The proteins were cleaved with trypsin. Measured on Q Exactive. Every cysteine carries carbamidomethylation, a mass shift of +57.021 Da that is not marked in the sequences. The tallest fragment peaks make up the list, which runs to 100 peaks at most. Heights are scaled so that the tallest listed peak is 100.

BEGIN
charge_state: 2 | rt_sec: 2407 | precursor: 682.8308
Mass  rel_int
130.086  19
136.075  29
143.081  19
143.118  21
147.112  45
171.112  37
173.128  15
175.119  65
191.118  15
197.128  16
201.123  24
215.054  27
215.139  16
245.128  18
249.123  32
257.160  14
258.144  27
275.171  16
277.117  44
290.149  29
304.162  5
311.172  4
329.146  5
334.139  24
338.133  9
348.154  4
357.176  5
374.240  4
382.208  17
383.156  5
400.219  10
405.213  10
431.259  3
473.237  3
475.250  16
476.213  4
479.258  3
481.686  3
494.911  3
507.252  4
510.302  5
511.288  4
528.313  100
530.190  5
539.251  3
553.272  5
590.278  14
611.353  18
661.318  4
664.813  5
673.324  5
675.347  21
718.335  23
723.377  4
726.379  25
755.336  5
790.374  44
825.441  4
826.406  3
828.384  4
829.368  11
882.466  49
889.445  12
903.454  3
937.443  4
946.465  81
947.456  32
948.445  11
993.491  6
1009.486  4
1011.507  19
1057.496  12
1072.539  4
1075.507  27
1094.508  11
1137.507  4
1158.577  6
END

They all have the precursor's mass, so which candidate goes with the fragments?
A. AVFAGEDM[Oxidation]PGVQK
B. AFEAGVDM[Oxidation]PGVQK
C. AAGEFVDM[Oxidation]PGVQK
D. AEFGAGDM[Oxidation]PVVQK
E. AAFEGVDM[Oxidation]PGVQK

Answer: E

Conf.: 0.99
Matched peaks:
* 130.086 = y1-NH3
* 143.081 = b2
* 147.112 = y1
* 257.160 = y2-H2O
* 258.144 = y2-NH3
* 275.171 = y2
* 290.149 = b3
* 334.139 = internal FEG
* 348.154 = internal AFE
* 374.240 = y3
* 382.208 = internal PGVQ
* 431.259 = y4
* 476.213 = b5
* 511.288 = y5-NH3
* 528.313 = y5
* 611.353 = y6-CH4SO
* 675.347 = y6
* 726.379 = y7-CH4SO
* 790.374 = y7
* 825.441 = y8-CH4SO
* 882.466 = y9-CH4SO
* 889.445 = y8
* 946.465 = y9
* 1011.507 = y10-CH4SO
* 1057.496 = y10-H2O
* 1075.507 = y10
* 1158.577 = y11-CH4SO